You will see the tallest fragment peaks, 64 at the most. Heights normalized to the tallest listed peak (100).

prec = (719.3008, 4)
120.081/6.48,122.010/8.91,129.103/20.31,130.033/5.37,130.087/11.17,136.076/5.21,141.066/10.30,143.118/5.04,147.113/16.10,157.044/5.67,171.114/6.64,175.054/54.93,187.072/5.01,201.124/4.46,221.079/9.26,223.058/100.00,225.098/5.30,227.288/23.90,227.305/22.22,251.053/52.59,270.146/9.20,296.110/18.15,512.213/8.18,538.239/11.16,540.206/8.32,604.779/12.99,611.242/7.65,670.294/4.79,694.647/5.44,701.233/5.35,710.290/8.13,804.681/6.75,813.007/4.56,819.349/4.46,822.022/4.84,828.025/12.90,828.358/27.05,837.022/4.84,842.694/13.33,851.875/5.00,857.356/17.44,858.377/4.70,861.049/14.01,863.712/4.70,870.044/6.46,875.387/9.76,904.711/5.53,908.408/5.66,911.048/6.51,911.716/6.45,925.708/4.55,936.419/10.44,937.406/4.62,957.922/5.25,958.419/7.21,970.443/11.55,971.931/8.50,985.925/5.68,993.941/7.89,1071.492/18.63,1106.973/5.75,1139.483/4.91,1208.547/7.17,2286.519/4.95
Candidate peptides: unassigned
Neutral mass: 2873.174 Da

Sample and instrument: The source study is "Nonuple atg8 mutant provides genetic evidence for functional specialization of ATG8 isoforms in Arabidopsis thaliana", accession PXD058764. The sample derives from Arabidopsis thaliana. Recorded for this sample: strain: Col-0; material: seedlings, 7-day-old; extract: streptavidin pull-down of biotinylated proteins, on-bead trypsin digest. The proteins underwent trypsin digestion. Instrument = Orbitrap Exploris 480; fragmentation = HCD.